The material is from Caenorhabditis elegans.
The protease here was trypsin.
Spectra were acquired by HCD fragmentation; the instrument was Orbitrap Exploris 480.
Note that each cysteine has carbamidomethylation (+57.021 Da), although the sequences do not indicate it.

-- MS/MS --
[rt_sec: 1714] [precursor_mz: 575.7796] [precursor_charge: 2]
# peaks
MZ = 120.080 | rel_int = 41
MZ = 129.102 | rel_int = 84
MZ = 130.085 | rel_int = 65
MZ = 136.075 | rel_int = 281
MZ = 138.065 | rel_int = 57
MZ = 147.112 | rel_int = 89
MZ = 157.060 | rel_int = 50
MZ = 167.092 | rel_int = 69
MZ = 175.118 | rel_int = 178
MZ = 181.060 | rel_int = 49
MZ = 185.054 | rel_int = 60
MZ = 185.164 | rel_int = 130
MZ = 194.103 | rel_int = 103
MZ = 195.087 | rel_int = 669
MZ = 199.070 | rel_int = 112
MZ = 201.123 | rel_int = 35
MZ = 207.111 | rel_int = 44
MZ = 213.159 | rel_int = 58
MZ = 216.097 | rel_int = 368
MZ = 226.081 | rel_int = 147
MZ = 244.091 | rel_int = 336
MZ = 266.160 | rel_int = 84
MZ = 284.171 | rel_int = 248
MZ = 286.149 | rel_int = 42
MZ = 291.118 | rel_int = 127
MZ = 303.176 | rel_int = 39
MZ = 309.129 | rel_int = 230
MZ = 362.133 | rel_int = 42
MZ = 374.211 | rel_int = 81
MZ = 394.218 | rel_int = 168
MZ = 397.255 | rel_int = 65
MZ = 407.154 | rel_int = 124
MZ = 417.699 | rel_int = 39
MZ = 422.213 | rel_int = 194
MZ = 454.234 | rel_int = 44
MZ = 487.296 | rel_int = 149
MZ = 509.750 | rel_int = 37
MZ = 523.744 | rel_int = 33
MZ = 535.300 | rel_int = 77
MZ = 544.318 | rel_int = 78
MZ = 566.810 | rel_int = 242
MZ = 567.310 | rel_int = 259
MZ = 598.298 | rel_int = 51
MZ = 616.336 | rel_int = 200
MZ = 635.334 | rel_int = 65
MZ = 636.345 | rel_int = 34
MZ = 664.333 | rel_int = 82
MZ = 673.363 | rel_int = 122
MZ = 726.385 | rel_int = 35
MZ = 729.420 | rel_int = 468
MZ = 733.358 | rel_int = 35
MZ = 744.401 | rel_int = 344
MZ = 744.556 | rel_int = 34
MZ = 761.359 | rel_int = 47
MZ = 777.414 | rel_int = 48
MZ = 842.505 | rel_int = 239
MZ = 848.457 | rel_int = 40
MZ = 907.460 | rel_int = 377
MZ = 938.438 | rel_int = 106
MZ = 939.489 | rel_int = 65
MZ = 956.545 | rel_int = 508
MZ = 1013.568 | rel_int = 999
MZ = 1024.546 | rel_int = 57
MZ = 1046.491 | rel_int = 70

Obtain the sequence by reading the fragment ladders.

A precursor at m/z 575.7796 with charge 2+ means a neutral mass of 1149.545 Da.

With water plus a proton (19.018) as the starting point, the y ladder from the C-terminus reads:
y1 147.112: +128.094 = K
y2 284.171: +137.059 = H
y3 397.255: +113.084 = L/I
y4 544.318: +147.063 = F
y5 673.363: +129.045 = E
y6 744.401: +71.038 = A
y7 907.460: +163.059 = Y
Step from the last y ion to MH+: 243.09 = possibly D + Q, or E + N, or G + W (order not shown)

b fragments, read from the N-terminus, starting with one proton (1.007):
b2 244.091: +243.084 = possibly D + Q, or E + N, or G + W (order not shown)
b3 407.154: +163.063 = Y

Putting the steps together: [gap 243.084]YAEFLHK. This is not a full sequence. L is written for L/I.

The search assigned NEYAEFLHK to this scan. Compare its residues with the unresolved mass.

- NE: calculated 243.086, observed 243.084
The whole peptide comes to 1149.545 Da, against 1149.545 measured.

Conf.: high, 99%
Fragment matches: 120.08 is F immonium | 129.10 is y_1-H2O+ | 130.09 is y_1-NH3+ | 136.08 is Y immonium | 147.11 is y_1+ | 216.10 is a_2+ | 226.08 is b_2-H2O+ | 244.09 is b_2+ | 266.16 is y_2-H2O+ | 284.17 is y_2+ | 397.26 is y_3+ | 407.15 is b_3+ | 454.23 is y_7++ | 509.75 is y_8-H2O++ | 544.32 is y_4+ | 673.36 is y_5+ | 726.39 is y_6-H2O+ | 744.40 is y_6+ | 907.46 is y_7+